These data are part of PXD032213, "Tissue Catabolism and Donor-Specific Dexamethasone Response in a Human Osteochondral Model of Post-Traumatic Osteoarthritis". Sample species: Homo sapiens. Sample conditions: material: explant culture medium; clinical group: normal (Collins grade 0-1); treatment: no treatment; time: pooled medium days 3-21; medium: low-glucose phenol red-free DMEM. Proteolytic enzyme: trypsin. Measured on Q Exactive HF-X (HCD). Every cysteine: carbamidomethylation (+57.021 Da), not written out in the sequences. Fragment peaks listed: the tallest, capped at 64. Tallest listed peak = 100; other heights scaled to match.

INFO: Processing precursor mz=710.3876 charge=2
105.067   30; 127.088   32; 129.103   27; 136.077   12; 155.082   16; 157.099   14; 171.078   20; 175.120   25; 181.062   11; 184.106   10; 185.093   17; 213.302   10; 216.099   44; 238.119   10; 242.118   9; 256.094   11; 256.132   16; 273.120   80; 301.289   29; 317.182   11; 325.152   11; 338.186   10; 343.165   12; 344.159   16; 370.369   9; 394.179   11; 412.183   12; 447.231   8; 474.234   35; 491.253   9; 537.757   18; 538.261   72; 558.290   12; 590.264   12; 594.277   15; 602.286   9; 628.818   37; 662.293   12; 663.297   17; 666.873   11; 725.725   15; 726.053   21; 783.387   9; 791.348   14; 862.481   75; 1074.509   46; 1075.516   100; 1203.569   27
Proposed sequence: SPASSKPISINYR - near certain, 99%
Modifications: none
Calculated mass: 1418.7518 Da
Bonds covered: 7 of 12
Organism: Homo sapiens
Precursor neutral mass: 1418.761 Da
Peptide ends: one end was not made by the enzyme
Order taken from the database: S5-K6, P7-N11
Ions assigned:
mz,ion
175.120,y1
338.186,y2
862.481,y7
666.873,y12^2+
185.093,b2
256.132,b3
343.165,b4
558.290,b6
238.119,b3-H2O
325.152,b4-H2O
412.183,b5-H2O
157.099,a2
136.077,immonium Y